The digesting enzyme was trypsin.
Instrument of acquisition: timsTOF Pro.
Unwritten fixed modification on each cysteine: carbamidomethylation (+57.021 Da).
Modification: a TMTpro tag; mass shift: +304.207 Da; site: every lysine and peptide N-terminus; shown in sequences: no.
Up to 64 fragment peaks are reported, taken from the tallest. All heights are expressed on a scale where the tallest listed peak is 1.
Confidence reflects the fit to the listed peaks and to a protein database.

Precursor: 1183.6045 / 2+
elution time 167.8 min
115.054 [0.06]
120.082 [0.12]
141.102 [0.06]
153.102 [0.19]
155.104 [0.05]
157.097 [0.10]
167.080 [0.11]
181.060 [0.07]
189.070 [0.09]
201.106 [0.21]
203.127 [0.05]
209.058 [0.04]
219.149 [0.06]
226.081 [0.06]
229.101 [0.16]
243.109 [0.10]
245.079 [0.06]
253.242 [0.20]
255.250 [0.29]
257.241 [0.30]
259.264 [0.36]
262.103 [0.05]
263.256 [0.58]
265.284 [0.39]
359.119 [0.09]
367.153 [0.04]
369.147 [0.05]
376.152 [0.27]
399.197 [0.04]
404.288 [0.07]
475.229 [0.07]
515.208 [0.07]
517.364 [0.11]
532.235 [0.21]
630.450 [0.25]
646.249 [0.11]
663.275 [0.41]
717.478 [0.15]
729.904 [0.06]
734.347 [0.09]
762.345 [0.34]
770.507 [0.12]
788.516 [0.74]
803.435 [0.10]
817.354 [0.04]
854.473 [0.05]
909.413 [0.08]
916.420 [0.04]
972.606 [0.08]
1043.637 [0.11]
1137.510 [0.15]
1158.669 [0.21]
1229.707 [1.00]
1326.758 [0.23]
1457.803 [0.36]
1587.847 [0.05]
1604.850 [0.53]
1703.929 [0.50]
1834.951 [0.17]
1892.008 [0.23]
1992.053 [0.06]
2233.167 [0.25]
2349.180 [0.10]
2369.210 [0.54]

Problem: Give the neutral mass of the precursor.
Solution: Mass (neutral) 2365.194 Da, computed as (m/z − 1.00728) × 2.

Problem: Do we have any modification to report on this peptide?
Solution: No, there is none to report.

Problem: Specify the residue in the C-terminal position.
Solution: D (aspartate).

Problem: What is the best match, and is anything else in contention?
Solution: VIISAPSADAPMFVMGVNQD [99%]

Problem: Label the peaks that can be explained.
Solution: 120.082 -> Imm-F, 157.097 -> int. GV, 189.070 -> int. MG, 201.106 -> int. PM-CO, 229.101 -> int. PM, 243.109 -> int. NQ, 245.079 -> y2-NH3+, 262.103 -> y2+, 359.119 -> y3-NH3+, 376.152 -> y3+, 399.197 -> int. GVNQ, 404.288 -> b1+, 515.208 -> y5-NH3+, 517.364 -> b2+, 532.235 -> y5+, 630.450 -> b3+, 646.249 -> y6-NH3+, 663.275 -> y6+, 717.478 -> b4+, 762.345 -> y7+, 770.507 -> b5-H2O+, 788.516 -> b5+, 909.413 -> y8+, 972.606 -> b7+, 1043.637 -> b8+, 1137.510 -> y10+, 1158.669 -> b9+, 1229.707 -> b10+, 1326.758 -> b11+, 1457.803 -> b12+, 1604.850 -> b13+, 1703.929 -> b14+, 1834.951 -> b15+, 1892.008 -> b16+, 2233.167 -> b19+

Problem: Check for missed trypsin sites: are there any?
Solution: None present.